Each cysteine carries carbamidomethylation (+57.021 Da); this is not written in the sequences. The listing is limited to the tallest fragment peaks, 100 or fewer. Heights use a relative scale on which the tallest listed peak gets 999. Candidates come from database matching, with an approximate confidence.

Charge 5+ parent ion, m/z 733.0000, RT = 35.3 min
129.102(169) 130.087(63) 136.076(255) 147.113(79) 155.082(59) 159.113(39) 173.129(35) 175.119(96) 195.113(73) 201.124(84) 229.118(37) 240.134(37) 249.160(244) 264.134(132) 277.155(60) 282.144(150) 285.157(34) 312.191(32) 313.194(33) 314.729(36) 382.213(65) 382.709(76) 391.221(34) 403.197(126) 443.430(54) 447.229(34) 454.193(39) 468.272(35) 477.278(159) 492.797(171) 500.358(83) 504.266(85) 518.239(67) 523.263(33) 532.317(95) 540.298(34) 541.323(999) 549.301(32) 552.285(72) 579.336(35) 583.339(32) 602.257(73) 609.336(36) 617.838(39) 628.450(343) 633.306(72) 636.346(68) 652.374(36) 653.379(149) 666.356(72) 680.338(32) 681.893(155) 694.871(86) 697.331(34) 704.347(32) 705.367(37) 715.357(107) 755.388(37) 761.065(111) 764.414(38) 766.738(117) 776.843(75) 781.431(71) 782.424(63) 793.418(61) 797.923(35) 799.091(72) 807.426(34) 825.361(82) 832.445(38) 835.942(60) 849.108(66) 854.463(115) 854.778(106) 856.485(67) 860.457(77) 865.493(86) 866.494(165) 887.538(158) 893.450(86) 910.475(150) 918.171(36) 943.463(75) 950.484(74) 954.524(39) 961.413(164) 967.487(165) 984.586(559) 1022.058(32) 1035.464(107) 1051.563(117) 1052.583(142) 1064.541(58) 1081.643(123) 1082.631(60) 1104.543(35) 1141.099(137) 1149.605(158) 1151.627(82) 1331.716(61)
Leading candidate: QGRPTLQEGPGLQQKPRPEAEPPSPPSGDLRLVK with an M+1 precursor [good, 90%]
PTMs: none; Formula: C159H263N49O50; Monoisotopic mass: 3658.9543 Da; Intensity explained: 57%; From protein: TBC1 domain family member 22A (TBC1D22A, Q8WUA7); Position in protein: 109-142; Protein's organism: Homo sapiens; Measured neutral mass: 3659.964 Da (M+1 peak); Residues the ladder does not order: Q1-T5, G11-L12, Q13-E21, P23-S24, S27-D29, L30-V33
Peak assignments:
m/z 147.113: y1
m/z 628.450: y5
m/z 314.729: y5(2+)
m/z 887.538: y8
m/z 984.586: y9
m/z 492.797: y9(2+)
m/z 1081.643: y10
m/z 541.323: y10(2+)
m/z 681.893: y13(2+)
m/z 540.298: b5
m/z 653.379: b6
m/z 781.431: b7
m/z 391.221: b7(2+)
m/z 910.475: b8
m/z 967.487: b9
m/z 1064.541: b10
m/z 617.838: b12(2+)
m/z 1149.605: b21(2+)
m/z 766.738: b21(3+)
m/z 799.091: b22(3+)
m/z 860.457: b24(3+)
m/z 129.102: y1-18
m/z 130.087: y1-17
m/z 532.317: y10-18(2+)
m/z 1151.627: y11-17
m/z 523.263: b5-17
m/z 636.346: b6-17
m/z 764.414: b7-17
m/z 382.213: b7-18(2+)
m/z 382.709: b7-17(2+)
m/z 893.450: b8-17
m/z 447.229: b8-17(2+)
m/z 950.484: b9-17
m/z 1104.543: b11-17
m/z 552.285: b11-18(2+)
m/z 1141.099: b21-17(2+)
m/z 155.082: int(GP)
m/z 195.113: int(PP)
m/z 201.124: int(DL-28)
m/z 229.118: int(DL)
m/z 264.134: int(PPS-18)
m/z 282.144: int(PPS)
m/z 312.191: int(PTL)
m/z 454.193: int(PPSGD)
m/z 680.338: int(PRPEAE)

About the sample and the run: The biological source of the sample is Homo sapiens. Proteolysis was carried out with trypsin. Fragmented by HCD.